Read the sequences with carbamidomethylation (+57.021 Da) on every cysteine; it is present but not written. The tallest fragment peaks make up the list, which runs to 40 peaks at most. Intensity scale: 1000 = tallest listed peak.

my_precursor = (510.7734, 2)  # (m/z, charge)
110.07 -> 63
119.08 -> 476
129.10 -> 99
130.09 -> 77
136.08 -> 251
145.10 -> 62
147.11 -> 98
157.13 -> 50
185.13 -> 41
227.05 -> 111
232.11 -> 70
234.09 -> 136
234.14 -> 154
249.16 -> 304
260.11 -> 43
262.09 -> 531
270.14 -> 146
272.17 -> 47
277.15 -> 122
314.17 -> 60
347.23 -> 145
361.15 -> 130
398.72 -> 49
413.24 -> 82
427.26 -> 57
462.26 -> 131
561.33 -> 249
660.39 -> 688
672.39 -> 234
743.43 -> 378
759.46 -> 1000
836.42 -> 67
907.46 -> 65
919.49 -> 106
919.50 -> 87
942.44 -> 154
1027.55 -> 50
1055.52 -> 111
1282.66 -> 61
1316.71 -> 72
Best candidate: TCVVVDISK
Conf.: secure, 99%
Elemental formula: C43H77N11O15S
Monoisotopic mass: 1019.5321 Da
Mass error: +0.1 ppm
Share of listed intensity explained: 56%
Backbone bonds with an ion: 8 of 8
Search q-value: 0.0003
Observed mass: 1019.532 Da
Residues whose order the peaks leave open: none
Peak identities: 147.11 -> y1 +K, 234.14 -> y2 +S, 347.23 -> y3 +I, 462.26 -> y4 +D, 561.33 -> y5 +V, 660.39 -> y6 +V, 759.46 -> y7 +V, 919.49 -> y8 +C, 262.09 -> b2 +TC, 361.15 -> b3 +V, 129.10 -> y1-H2O, 130.09 -> y1-NH3, 234.09 -> a2, 232.11 -> internal CV-CO, 260.11 -> internal CV, 314.17 -> internal VVD, 413.24 -> internal VVVD, 427.26 -> internal VVDI

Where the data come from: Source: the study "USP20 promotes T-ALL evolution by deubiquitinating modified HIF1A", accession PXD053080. The sample was prepared from Homo sapiens. Conditions of this sample: material: cell lysate immunoprecipitate; genotype: USP20-Flag overexpression; treatment: anti-Flag (USP20-Flag) pull-down. Protease for the digest: trypsin. Run on Orbitrap Exploris 480. Fragment peaks have been charge-reduced to 1+ wherever their charge could be determined.